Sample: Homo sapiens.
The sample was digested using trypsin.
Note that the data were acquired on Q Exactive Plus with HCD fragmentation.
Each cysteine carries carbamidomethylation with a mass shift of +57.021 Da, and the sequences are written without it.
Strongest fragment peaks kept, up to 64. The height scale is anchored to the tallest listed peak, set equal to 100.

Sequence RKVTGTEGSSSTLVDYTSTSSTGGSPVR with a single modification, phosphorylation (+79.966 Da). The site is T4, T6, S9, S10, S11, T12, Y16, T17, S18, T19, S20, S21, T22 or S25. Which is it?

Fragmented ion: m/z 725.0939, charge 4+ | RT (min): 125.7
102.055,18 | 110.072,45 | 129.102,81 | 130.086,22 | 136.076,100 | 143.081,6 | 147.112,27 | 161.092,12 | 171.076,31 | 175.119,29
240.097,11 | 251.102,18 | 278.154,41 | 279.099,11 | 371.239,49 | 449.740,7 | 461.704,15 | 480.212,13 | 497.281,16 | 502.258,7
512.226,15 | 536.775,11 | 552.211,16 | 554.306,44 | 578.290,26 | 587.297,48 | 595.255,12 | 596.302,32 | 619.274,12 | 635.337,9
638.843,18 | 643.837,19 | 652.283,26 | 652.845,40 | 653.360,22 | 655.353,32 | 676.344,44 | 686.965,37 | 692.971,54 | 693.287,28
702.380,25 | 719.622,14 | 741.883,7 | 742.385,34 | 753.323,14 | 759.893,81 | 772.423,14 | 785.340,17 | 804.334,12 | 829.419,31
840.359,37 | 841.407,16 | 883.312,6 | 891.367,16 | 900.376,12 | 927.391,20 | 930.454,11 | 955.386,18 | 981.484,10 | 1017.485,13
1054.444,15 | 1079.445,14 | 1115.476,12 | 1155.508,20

y5 at 595.255 and y6 at 652.283: consistent with S25, not with T22. It is S25, and not S21, that fits y5 at 595.255, y6 at 652.283 and y7 at 753.323. ion(s): y6 at 652.283, y7 at 753.323 and y8 at 840.359 | fits: S25 | does not fit: S20. The modification resides on S25; written in full, RKVTGTEGSSSTLVDYTSTSSTGGS[Phospho]PVR.

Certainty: confident
Peaks accounted for:
m/z 175.119: y1
m/z 371.239: y3
m/z 595.255: y5
m/z 652.283: y6
m/z 753.323: y7
m/z 840.359: y8
m/z 927.391: y9
m/z 1115.476: y11
m/z 772.423: b7
m/z 502.258: b10 2+
m/z 596.302: b12 2+
m/z 652.845: b13 2+
m/z 702.380: b14 2+
m/z 759.893: b15 2+
m/z 841.407: b16 2+
m/z 497.281: y5-H3PO4
m/z 554.306: y6-H3PO4
m/z 655.353: y7-H3PO4
m/z 742.385: y8-H3PO4
m/z 829.419: y9-H3PO4
m/z 930.454: y10-H3PO4
m/z 1017.485: y11-H3PO4
m/z 1054.444: y21-H2O 2+
m/z 449.740: b9-H2O 2+
m/z 536.775: b11-H2O 2+
m/z 587.297: b12-H2O 2+
m/z 643.837: b13-H2O 2+
m/z 251.102: int(DY-CO)
m/z 279.099: int(DY)
m/z 102.055: immonium E
m/z 136.076: immonium Y